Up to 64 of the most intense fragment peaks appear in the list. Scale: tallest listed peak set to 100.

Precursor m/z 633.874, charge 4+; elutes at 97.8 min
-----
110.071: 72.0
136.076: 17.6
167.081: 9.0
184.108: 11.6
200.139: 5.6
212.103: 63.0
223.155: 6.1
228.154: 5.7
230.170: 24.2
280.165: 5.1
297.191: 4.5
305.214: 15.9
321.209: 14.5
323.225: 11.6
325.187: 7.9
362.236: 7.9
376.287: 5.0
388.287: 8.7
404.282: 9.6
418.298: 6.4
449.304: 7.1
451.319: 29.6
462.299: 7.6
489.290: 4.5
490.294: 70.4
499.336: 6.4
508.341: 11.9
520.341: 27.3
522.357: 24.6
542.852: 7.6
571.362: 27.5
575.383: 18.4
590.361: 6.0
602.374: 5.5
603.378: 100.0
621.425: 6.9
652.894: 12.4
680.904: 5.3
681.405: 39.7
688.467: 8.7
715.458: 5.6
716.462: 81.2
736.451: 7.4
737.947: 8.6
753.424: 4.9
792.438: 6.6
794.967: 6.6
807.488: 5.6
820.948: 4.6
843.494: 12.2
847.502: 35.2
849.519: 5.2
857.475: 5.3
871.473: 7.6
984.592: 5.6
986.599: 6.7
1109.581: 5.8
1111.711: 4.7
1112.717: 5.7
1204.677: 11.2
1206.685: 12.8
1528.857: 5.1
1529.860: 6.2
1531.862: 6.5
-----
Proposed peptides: {"(tmtpro)-GQILMPNIGYGSNK(tmtpro)K(tmtpro)": 0.99}
Modified residues: a TMTpro tag on the N-terminus, a TMTpro tag on K14 and a TMTpro tag on K15; Molecular formula: C95[13C]21H193N23[15N]6O30S; Intensity explained: 59%; Bond coverage: 13 of 14; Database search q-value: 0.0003; Protein: Large ribosomal subunit protein eL32 (RPL32, P62910); Neutral mass: 2531.467 Da; Order not fixed by the main ion series: N13-K14
Fragment ions:
| m/z | ion |
|---|---|
| 136.076 | Imm-Y |
| 184.108 | internal-PN-CO |
| 212.103 | internal-PN |
| 305.214 | cleaved tag |
| 325.187 | internal-PNI |
| 362.236 | b1 |
| 451.319 | y1 |
| 462.299 | a2 |
| 490.294 | b2 |
| 499.336 | y3²⁺ |
| 542.852 | y4²⁺ |
| 571.362 | y5²⁺ |
| 575.383 | a3 |
| 603.378 | b3 |
| 652.894 | y6²⁺ |
| 681.405 | y7²⁺ |
| 688.467 | a4 |
| 716.462 | b4 |
| 737.947 | y8²⁺ |
| 794.967 | y9²⁺ |
| 843.494 | y10²⁺ |
| 847.502 | b5 |

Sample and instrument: The sample was prepared from Homo sapiens. The digesting enzyme was trypsin. Mass spectrometer Orbitrap Exploris 480, fragmentation HCD.